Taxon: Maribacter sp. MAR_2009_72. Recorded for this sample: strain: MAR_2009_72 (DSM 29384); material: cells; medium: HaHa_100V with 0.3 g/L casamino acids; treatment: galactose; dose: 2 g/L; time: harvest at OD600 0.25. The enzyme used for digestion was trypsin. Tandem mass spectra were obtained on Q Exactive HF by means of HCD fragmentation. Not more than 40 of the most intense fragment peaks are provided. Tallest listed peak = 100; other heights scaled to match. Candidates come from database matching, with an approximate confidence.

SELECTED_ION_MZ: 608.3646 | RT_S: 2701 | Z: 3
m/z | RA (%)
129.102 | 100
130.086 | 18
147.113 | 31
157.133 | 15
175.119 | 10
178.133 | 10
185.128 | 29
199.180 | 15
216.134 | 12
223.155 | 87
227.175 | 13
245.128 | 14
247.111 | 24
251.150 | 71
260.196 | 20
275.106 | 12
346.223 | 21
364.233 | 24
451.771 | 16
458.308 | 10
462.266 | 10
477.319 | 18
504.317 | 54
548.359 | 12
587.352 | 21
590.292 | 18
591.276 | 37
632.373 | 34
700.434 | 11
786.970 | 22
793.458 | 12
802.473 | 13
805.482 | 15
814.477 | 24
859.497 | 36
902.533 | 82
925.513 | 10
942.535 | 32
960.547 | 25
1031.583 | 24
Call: HIIIATGSKPSTLPFIK
Certainty: almost certain, 99%
PTMs: none | Calculated mass: 1822.0717 Da | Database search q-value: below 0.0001 | Neutral mass: 1822.072 Da
Fragment annotation: y1-H2O 129.102; y1-NH3 130.086; y1 147.113; internal IA-CO 157.133; internal IA 185.128; internal II-CO 199.180; internal SK 216.134; a2 223.155; internal II 227.175; internal PF 245.128; b2 251.150; y2 260.196; b3-H2O 346.223; b3 364.233; y8^2 451.771; b4 477.319; y4 504.317; b5 548.359; y6-H2O 700.434; y15^2 786.970; b8 793.458; y7 805.482; y8 902.533